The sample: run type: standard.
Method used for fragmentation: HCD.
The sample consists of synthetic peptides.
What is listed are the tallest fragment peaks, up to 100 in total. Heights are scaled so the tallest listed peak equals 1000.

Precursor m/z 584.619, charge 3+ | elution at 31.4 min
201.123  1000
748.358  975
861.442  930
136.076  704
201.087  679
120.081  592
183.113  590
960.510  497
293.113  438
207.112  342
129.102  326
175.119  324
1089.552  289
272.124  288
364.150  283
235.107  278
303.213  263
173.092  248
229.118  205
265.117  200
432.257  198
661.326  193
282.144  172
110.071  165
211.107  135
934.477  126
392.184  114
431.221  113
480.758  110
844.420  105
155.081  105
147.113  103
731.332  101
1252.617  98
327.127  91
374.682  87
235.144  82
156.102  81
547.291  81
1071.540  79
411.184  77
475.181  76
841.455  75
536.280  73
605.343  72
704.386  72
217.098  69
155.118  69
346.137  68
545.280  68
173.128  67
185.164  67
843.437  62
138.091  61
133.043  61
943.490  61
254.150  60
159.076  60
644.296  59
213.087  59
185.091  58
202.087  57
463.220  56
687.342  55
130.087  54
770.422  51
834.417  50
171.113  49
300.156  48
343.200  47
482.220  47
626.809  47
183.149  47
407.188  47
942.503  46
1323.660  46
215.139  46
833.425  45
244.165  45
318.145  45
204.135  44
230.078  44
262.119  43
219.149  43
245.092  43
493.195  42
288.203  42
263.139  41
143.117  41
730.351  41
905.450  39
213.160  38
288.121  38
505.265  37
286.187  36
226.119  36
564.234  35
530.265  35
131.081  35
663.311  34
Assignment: EVAEAYEVLSNDEKR
P(correct): 99%
PTMs: none
Calculated mass: 1750.8374 Da
Share of listed intensity explained: 71%
Backbone bonds with an ion: 12 of 14
Neutral mass: 1750.835 Da
Annotation:
175.119 y_1
303.213 y_2
432.257 y_3
661.326 y_5
748.358 y_6
374.682 y_6++
861.442 y_7
431.221 y_7++
960.510 y_8
480.758 y_8++
1089.552 y_9
545.280 y_9++
1252.617 y_10
626.809 y_10++
1323.660 y_11
229.118 b_2
300.156 b_3
286.187 y_2-NH3
644.296 y_5-NH3
730.351 y_6-H2O
731.332 y_6-NH3
843.437 y_7-H2O
844.420 y_7-NH3
942.503 y_8-H2O
943.490 y_8-NH3
1071.540 y_9-H2O
536.280 y_9-H2O++
211.107 b_2-H2O
282.144 b_3-H2O
411.184 b_4-H2O
482.220 b_5-H2O
201.123 a_2
143.117 int VA-CO
171.113 int VA
173.092 int AE-CO
185.164 int VL-CO
201.087 int AE
207.112 int AY-CO
213.160 int VL
230.078 int ND
235.107 int AY
265.117 int YE-CO
272.124 int AEA
293.113 int YE
346.137 int EAY-H2O
364.150 int EAY
392.184 int YEV
463.220 int AYEV
493.195 int EAYE
505.265 int YEVL
136.076 imm. Y